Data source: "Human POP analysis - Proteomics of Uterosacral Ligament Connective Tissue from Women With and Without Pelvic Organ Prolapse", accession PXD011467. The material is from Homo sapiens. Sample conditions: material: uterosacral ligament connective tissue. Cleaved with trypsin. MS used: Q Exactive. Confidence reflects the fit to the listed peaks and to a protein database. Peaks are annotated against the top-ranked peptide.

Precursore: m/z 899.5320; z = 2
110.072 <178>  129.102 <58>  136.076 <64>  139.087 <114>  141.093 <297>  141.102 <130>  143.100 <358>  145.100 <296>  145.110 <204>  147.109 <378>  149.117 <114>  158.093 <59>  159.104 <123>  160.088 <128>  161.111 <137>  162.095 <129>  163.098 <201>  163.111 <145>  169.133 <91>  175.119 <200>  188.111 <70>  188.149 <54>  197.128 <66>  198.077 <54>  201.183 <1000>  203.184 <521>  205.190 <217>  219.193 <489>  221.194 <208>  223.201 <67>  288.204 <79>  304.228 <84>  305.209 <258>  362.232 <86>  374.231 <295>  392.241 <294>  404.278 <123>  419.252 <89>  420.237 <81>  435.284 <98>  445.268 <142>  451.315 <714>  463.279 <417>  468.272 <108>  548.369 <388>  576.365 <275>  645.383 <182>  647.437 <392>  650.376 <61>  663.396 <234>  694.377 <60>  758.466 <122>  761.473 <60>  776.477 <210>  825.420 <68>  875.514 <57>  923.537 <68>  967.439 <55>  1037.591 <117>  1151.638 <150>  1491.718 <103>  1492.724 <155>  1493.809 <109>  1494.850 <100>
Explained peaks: {"y1": 451.315, "b2": 463.279, "y3": 647.437, "a3": 548.369, "b1": 392.241, "b3": 576.365, "whole tag": 305.209, "b4": 663.396, "b5": 776.477, "b4-18": 645.383, "b8": 1151.638, "b2-18": 445.268, "b5-18": 758.466, "b7": 1037.591, "a2": 435.284, "b6": 923.537, "y4": 761.473, "y5": 875.514}
Plausible peptides:
1) (+304.21)-SAISLFNNPVK(+304.21) (0.99)
Precursor mass error: -6.4 ppm
Observed mass: 1797.049 Da
Order not shown by the fragments: P9-V10